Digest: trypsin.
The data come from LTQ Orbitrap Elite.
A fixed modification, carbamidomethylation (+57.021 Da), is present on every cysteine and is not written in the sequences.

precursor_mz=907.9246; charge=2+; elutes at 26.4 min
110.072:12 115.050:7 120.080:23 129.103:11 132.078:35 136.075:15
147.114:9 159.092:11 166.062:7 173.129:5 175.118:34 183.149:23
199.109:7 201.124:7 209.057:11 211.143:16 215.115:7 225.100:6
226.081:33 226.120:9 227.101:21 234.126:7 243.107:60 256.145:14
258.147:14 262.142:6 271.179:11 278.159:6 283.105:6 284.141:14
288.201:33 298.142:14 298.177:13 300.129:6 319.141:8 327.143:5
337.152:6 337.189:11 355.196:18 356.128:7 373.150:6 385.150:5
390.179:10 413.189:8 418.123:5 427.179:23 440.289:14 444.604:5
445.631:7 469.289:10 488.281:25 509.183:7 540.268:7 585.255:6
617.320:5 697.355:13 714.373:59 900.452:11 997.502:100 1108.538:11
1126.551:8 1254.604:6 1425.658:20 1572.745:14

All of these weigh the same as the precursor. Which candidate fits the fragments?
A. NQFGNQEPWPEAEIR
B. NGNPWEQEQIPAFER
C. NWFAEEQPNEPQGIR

A, i.e. NQFGNQEPWPEAEIR. Totals of matched b and y ions: 13 for A, 1 for B and 2 for C.

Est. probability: 0.99
Assignments:
imm. F	120.08
imm. W	159.09
y1	175.12
a2	215.12
b2-H2O	225.10
b2-NH3	226.08
int. EP	227.10
b2	243.11
y2	288.20
int. GNQ	300.13
b3-NH3	373.15
b3	390.18
int. PEAE	427.18
y4	488.28
y5	617.32
y6-NH3	697.36
y6	714.37
y7	900.45
y8	997.50
y9-H2O	1108.54
y9	1126.55
y10	1254.60
y12	1425.66
y13	1572.75